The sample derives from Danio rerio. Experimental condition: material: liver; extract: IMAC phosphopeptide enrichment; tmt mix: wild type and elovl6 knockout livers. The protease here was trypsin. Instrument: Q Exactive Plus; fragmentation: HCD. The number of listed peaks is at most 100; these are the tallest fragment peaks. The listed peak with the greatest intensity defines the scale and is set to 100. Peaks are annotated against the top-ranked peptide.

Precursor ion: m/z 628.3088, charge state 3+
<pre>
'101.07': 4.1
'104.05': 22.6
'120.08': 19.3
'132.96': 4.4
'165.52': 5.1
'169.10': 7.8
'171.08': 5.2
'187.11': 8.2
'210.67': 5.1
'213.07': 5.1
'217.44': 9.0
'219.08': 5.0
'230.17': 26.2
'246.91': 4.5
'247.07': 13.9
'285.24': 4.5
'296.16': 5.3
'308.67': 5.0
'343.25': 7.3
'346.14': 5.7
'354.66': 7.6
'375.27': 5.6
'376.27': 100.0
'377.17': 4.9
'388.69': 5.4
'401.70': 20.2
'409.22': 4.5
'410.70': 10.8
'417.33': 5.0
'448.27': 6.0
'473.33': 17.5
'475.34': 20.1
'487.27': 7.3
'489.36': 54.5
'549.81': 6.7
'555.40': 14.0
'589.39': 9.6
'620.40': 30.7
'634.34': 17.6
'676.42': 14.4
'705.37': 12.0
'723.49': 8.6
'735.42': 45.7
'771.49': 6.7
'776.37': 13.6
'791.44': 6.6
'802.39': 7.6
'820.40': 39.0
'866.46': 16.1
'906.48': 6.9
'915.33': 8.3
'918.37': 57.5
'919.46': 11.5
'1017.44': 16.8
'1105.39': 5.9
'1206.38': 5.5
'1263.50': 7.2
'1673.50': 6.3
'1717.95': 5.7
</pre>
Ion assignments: 376.27 is y1 +K[TMT6plex], 489.36 is y2 +L, 620.40 is y3 +M, 735.42 is y4 +D, 866.46 is y5 +M, 918.37 is b6, 1017.44 is b7 +V, 1263.50 is b9 +MD, 487.27 is b3-H3PO4, 634.34 is b4-H3PO4, 705.37 is b5-H3PO4, 820.40 is b6-H3PO4, 919.46 is b7-H3PO4, 219.08 is internal MD-CO, 247.07 is internal MD, 346.14 is internal DVM, 104.05 is M immonium, 120.08 is F immonium, 230.17 is whole tag
Candidates: {"[TMT6plex]-STS[Phospho]FADVMDMLK[TMT6plex]": 0.45, "[TMT6plex]-S[Phospho]TSFADVMDMLK[TMT6plex]": 0.40, "[TMT6plex]-ST[Phospho]SFADVMDMLK[TMT6plex]": 0.15}
Positional isomers that this scan does not fully resolve.
Protein: Mitochondrial fission regulator 1-like (mtfr1l, Q7T3E8)
Protein positions: 251-262
Species: Danio rerio
Measured neutral mass: 1881.905 Da